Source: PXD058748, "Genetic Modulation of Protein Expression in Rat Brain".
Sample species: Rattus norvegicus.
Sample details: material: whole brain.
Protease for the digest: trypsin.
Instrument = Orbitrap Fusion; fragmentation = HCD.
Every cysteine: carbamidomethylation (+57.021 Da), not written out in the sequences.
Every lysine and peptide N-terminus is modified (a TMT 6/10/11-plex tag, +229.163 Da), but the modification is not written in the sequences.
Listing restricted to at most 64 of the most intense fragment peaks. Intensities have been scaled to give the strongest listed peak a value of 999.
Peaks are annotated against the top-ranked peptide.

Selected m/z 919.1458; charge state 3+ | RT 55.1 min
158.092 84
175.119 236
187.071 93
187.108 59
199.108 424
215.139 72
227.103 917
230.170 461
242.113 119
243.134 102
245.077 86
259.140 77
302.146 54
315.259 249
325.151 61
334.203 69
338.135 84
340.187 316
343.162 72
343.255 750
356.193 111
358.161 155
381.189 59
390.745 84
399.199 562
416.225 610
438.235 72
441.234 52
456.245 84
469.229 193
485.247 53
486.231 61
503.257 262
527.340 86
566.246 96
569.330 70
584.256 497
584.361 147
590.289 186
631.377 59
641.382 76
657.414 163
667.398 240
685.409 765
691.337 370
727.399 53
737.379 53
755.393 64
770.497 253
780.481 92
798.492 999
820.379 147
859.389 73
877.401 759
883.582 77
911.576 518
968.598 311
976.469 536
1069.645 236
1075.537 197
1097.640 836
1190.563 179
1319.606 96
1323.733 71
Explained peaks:
175.119 → y1 +R
416.225 → y4 +PGS
503.257 → y5 +S
590.289 → y6 +S
691.337 → y7 +T
820.379 → y8 +E
877.401 → y9 +G
976.469 → y10 +V
1075.537 → y11 +V
1190.563 → y12 +D
1319.606 → y13 +E
343.255 → b1 +L
527.340 → b3 +PS
584.361 → b4 +G
685.409 → b5 +T
798.492 → b6 +L
911.576 → b7 +I
968.598 → b8 +G
1097.640 → b9 +E
1323.733 → b11 +PE
158.092 → y1-17
302.146 → y3-17
399.199 → y4-17
485.247 → y5-18
486.231 → y5-17
859.389 → y9-18
667.398 → b5-18
780.481 → b6-18
315.259 → a1
657.414 → a5
770.497 → a6
883.582 → a7
1069.645 → a9
187.071 → int(GE)
199.108 → int(EP-28)
215.139 → int(TL)
227.103 → int(EP)
242.113 → int(PSG)
243.134 → int(EL)
245.077 → int(ED)
340.187 → int(PEL)
343.162 → int(PSGT)
358.161 → int(LED)
456.245 → int(PSGTL)
469.229 → int(EPEL)
569.330 → int(PSGTLI)
584.256 → int(PELED)
230.170 → intact tag
Sequence: LPSGTLIGEPELEDVVGETSSPGSR (99%)
Mods: only the fixed ones | Monoisotopic mass: 2754.4126 Da | Error: +1.1 ppm | Bonds covered: 20 of 24 | From protein: Rab11 family-interacting protein 5 (Rab11fip5, A0A0G2K1W1) | Protein positions: 949-973 | Neutral mass: 2754.416 Da | Residues whose order the peaks leave open: P2-S3, P10-E11, P22-S24